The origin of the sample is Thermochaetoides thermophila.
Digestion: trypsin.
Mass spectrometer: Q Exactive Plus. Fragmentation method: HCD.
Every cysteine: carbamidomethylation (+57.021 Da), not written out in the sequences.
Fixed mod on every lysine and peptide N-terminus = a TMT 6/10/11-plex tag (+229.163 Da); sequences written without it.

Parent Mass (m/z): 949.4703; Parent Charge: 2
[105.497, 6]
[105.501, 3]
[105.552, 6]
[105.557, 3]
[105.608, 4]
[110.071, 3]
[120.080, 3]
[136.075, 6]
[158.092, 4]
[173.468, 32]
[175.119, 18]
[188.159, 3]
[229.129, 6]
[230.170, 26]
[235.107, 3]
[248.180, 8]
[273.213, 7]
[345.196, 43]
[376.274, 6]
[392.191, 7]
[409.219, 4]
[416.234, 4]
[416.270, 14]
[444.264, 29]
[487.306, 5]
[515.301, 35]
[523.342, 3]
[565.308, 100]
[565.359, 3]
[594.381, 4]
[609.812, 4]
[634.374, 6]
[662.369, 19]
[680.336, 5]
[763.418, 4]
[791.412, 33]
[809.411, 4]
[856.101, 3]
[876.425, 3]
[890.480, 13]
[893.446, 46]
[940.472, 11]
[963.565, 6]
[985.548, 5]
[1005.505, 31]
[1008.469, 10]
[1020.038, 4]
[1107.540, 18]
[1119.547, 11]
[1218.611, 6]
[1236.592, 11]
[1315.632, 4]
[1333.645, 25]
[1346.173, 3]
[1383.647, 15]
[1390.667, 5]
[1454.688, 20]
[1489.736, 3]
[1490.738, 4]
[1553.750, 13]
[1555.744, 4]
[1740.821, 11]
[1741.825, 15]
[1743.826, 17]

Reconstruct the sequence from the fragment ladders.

For the precursor at m/z 949.4703 in charge state 2+, the neutral mass is 1896.926 Da.

y-ion series, C-terminus onward, starting at 19.018 (water plus a proton):
y1 175.119: +156.101 = R
y3 409.219: +234.100 = a mass that would fit A + Y, or F + S, or H + P
y ion 565.308: +156.089 = a mass that would fit R, or G + V
y ion 680.336: +115.028 = D
y ion 893.446: +213.110 = a mass that would fit G + R, or N + V
y ion 1008.469: +115.023 = D
y ion 1107.540: +99.071 = V
y ion 1236.592: +129.052 = E
y ion 1383.647: +147.055 = F
y ion 1454.688: +71.041 = A
y ion 1553.750: +99.062 = V
Last y ion to whole peptide (MH+): 344.18 = D with the terminal +229.16

b ions read from the N-terminal end; the starting point is a proton (1.007):
b1 345.196: +344.189 = D with the terminal +229.16
b2 444.264: +99.068 = V
b3 515.301: +71.037 = A
b4 662.369: +147.068 = F
b5 791.412: +129.043 = E
b6 890.480: +99.068 = V
b7 1005.505: +115.025 = D
b8 1119.547: +114.042 = N
b9 1218.611: +99.064 = V
b10 1333.645: +115.034 = D
b11 1390.667: +57.022 = G
b12 1489.736: +99.069 = V
From the last b ion to the whole peptide (MH+ - H2O): 390.19 = an open gap

What the steps support is DVAFEVDNVDGV[gap 234.100]R; they leave the rest open.

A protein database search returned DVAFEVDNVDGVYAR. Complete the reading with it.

- YA: calculated 234.100, observed 234.100
Whole peptide: calculated 1896.942 Da, measured 1896.926.

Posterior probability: 90%
Labelled peaks:
565.308  y5
893.446  y8
345.196  b1
515.301  b3
791.412  b5
1005.505  b7
444.264  b2
230.170  intact tag
1333.645  b10
1454.688  y13
662.369  b4
175.119  y1
1107.540  y10
1383.647  y12
416.270  a2
890.480  b6
1553.750  y14
1236.592  y11
1119.547  b8
940.472  p-H2O^2
1008.469  y9
392.191  y3-NH3
229.129  y2-NH3
136.075  imm Y
634.374  a4
1218.611  b9
487.306  a3
1390.667  b11
680.336  y6
763.418  a5
409.219  y3
1315.632  b10-H2O
1490.738  b12 13C
158.092  y1-NH3
1489.736  b12
876.425  y8-NH3
120.080  imm F
235.107  int(YA)